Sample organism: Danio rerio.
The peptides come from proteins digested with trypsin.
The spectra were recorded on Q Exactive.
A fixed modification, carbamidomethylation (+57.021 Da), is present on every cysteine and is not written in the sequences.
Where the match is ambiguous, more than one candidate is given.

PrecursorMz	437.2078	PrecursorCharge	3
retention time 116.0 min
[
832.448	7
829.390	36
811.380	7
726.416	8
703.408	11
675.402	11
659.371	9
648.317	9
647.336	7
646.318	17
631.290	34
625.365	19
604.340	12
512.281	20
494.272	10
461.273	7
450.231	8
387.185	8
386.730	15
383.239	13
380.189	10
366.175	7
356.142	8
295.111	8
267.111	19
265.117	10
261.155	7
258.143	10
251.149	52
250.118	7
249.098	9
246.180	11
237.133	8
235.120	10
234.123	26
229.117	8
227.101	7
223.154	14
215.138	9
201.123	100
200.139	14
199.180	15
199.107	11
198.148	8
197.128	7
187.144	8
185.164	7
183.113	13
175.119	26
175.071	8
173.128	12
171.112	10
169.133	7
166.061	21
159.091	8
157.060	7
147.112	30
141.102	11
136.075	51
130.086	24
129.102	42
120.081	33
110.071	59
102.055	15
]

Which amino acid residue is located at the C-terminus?
That is lysine (K).

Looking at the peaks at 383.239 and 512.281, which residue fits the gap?
A gap of 129.042 fits glutamate (E), residue mass 129.043.

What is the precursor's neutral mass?
1308.602 Da, i.e. (m/z − 1.00728) × 3.

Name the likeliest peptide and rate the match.
- M[Oxidation]FDSSTLEHVK (prob. 0.99)

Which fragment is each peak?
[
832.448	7 ?
829.390	36 ?
811.380	7 ?
726.416	8 y_6
703.408	11 ?
675.402	11 ?
659.371	9 ?
648.317	9 ?
647.336	7 ?
646.318	17 ?
631.290	34 ?
625.365	19 y_5
604.340	12 ?
512.281	20 y_4
494.272	10 y_4-H2O
461.273	7 ?
450.231	8 ?
387.185	8 ?
386.730	15 ?
383.239	13 y_3
380.189	10 internal LEH
366.175	7 internal EHV
356.142	8 ?
295.111	8 b_2
267.111	19 ?
265.117	10 ?
261.155	7 ?
258.143	10 ?
251.149	52 ?
250.118	7 ?
249.098	9 ?
246.180	11 y_2
237.133	8 ?
235.120	10 ?
234.123	26 ?
229.117	8 ?
227.101	7 ?
223.154	14 ?
215.138	9 ?
201.123	100 ?
200.139	14 ?
199.180	15 ?
199.107	11 ?
198.148	8 ?
197.128	7 ?
187.144	8 ?
185.164	7 ?
183.113	13 ?
175.119	26 ?
175.071	8 ?
173.128	12 ?
171.112	10 ?
169.133	7 ?
166.061	21 ?
159.091	8 ?
157.060	7 ?
147.112	30 y_1
141.102	11 ?
136.075	51 ?
130.086	24 y_1-NH3
129.102	42 y_1-H2O
120.081	33 immonium F
110.071	59 immonium H
102.055	15 immonium E
]

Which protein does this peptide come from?
Eukaryotic translation initiation factor 3 subunit I (eif3i, Q7ZV55), residues 214 to 224.

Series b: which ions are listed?
b2.